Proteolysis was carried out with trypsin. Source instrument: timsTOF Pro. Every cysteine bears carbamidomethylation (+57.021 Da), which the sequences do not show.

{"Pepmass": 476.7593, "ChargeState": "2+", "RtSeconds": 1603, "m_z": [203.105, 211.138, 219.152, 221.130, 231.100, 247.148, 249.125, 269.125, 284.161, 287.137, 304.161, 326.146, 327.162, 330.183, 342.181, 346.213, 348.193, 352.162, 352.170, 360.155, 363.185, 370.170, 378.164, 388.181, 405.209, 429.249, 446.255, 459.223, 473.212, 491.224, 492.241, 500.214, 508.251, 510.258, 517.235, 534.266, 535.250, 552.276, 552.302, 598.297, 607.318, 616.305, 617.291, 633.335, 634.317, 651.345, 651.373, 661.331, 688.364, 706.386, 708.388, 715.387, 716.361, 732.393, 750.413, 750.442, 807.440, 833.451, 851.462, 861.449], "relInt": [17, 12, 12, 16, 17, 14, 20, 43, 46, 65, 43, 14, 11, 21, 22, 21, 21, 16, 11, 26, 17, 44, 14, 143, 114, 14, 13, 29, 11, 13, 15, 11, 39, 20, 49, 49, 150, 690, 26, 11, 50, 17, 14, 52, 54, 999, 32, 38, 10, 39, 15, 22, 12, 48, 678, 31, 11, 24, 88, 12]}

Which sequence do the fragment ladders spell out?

The neutral mass of the precursor (m/z 476.7593, 2+) is 951.504 Da.

y fragments, read from the C-terminus, starting with one water and one proton (19.018):
y2 304.161: +285.143 = a gap that could be E + R, or V + W
y3 405.209: +101.048 = T
y4 552.276: +147.067 = F
y5 651.345: +99.069 = V
y6 750.413: +99.068 = V
y7 851.462: +101.049 = T
From the final y ion to the whole peptide (MH+): 101.05 = T

Combined: TTVVFT<285.143>. These steps give only the mass of each gap.

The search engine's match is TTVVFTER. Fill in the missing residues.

- ER: calculated 285.144, observed 285.143
Its calculated mass is 951.503 Da, and the precursor gives 951.504.

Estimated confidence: 99%
Fragment annotation:
203.105  b2
221.130  int. FT-CO
249.125  int. FT
284.161  b3-H2O
287.137  y2-NH3
304.161  y2
330.183  int. VFT-H2O
346.213  int. VVF
348.193  int. VFT
360.155  int. FTE-H2O
378.164  int. FTE
388.181  y3-NH3
405.209  y3
534.266  y4-H2O
535.250  y4-NH3
552.276  y4
633.335  y5-H2O
634.317  y5-NH3
651.345  y5
750.413  y6
833.451  y7-H2O
851.462  y7